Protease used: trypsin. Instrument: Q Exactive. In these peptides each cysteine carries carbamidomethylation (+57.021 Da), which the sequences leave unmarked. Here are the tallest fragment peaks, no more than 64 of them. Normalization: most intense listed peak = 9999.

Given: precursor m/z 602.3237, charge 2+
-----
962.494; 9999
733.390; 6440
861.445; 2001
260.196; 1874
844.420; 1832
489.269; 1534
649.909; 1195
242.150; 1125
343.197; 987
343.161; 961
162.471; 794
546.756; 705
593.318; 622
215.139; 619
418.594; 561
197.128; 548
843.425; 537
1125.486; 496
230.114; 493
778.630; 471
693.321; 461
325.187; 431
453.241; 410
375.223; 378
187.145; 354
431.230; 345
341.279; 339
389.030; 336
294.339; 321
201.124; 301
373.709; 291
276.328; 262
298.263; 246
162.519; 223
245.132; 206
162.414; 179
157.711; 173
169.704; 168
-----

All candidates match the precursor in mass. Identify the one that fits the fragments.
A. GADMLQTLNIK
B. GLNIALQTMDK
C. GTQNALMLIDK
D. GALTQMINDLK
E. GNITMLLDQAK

The answer is D.

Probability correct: 99%
Peak assignments: 260.196 is y2 | 375.223 is y3 | 489.269 is y4 | 733.390 is y6 | 861.445 is y7 | 431.230 is y7++ | 962.494 is y8 | 242.150 is b3 | 343.197 is b4 | 844.420 is y7-NH3 | 325.187 is b4-H2O | 453.241 is b5-H2O | 593.318 is parent-H2O++ | 187.145 is int(LT-CO) | 197.128 is int(LT-H2O) | 215.139 is int(LT) | 230.114 is int(TQ) | 245.132 is int(MI) | 343.161 is int(IND)